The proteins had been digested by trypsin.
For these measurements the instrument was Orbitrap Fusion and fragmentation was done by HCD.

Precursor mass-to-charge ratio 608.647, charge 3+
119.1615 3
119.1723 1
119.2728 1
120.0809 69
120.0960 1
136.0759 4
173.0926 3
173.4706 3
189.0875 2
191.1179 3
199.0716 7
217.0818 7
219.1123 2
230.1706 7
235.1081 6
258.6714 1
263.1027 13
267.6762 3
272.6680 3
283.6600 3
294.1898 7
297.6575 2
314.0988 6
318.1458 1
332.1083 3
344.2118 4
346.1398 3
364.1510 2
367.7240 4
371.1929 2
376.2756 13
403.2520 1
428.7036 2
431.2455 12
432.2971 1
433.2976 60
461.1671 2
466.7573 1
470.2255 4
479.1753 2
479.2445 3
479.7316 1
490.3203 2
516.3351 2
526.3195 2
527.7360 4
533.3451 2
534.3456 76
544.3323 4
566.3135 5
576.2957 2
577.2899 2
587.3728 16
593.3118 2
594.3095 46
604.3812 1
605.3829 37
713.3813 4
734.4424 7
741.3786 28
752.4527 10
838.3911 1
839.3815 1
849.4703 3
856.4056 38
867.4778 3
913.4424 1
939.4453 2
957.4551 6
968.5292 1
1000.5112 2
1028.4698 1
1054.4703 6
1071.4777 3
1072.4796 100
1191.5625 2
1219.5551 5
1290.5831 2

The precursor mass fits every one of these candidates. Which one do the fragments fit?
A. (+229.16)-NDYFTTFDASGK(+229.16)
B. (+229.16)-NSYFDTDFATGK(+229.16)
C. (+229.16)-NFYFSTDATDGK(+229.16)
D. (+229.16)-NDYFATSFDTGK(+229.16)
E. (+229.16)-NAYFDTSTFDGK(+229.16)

Best fit: B

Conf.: very high, 99%
Labelled peaks: 1072.4796: b7; 534.3456: y3; 120.0809: Imm-F; 433.2976: y2; 594.3095: b3; 856.4056: b5; 605.3829: y4; 741.3786: b4; 587.3728: y4-H2O; 376.2756: y1; 263.1027: internal FD; 431.2455: b2; 752.4527: y5; 199.0716: internal DT-H2O; 217.0818: internal DT; 294.1898: y4-H2O++; 734.4424: y5-H2O; 230.1706: cleaved tag; 957.4551: b6; 314.0988: internal DTD-H2O; 1054.4703: b7-H2O; 235.1081: internal FD-CO; 1219.5551: b8; 566.3135: a3; 367.7240: y5-H2O++; 713.3813: a4; 344.2118: b1; 136.0759: Imm-Y; 332.1083: internal DTD; 267.6762: y3++; 867.4778: y6; 346.1398: internal FDT-H2O; 191.1179: internal FA-CO; 849.4703: y6-H2O; 173.0926: internal AT; 219.1123: internal FA; 516.3351: y3-H2O; 576.2957: b3-H2O; 939.4453: b6-H2O; 189.0875: internal DT-CO; 479.1753: internal FDTD; 364.1510: internal FDT; 1290.5831: b9; 258.6714: y3-H2O++; 839.3815: b5-NH3; 403.2520: a2; 838.3911: b5-H2O; 968.5292: y7